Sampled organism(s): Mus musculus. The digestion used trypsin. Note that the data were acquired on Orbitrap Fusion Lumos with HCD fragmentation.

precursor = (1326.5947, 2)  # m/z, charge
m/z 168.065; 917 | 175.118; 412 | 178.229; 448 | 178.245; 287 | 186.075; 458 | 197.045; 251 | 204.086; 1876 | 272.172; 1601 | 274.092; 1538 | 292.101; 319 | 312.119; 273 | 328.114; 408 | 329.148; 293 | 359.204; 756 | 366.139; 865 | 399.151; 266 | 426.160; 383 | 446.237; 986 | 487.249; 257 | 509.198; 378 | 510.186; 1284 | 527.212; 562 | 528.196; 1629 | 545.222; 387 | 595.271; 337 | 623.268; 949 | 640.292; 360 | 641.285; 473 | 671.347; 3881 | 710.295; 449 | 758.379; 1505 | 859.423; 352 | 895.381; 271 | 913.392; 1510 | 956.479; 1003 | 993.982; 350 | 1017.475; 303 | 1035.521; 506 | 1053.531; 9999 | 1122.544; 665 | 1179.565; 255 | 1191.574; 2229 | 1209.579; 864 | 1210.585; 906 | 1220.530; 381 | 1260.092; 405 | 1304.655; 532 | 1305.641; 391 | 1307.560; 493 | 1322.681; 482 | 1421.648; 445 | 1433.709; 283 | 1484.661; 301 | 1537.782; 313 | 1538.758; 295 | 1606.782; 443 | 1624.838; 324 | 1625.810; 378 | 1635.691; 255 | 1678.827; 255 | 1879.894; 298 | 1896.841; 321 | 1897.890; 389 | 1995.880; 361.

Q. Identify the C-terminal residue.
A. R, arginine.

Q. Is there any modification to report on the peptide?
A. Yes, the peptide carries phosphorylation on S15.

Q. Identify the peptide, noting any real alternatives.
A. QAEDTISNASSQLSS[Phospho]PPTSPQSSPR
Posterior probability: 99%

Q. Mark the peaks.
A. y1 (175.118) | y2 (272.172) | b3-NH3 (312.119) | b3 (329.148) | y3 (359.204) | b4-H2O (426.160) | y4 (446.237) | b5-H2O (527.212) | b5-NH3 (528.196) | b5 (545.222) | b6-H2O (640.292) | y6 (671.347) | y7 (758.379) | y8 (859.423) | b9-NH3 (913.392) | y9 (956.479) | y10-H2O (1035.521) | y10 (1053.531) | y11-H3PO4 (1122.544) | y12-H3PO4 (1209.579) | y12-H3PO4 isotope (1210.585) | y11 (1220.530) | y12 (1307.560) | y13-H3PO4 (1322.681)

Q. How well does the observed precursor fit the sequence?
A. Calculated m/z: 1326.5929; error: +1.4 ppm.

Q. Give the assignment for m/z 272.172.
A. The signal at m/z 272.172 is annotated y2: the last 2 residues (PR), charge 1+.

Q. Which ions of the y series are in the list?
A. y1, y2, y3, y4, y6, y7, y8, y9, y10, y11 and y12.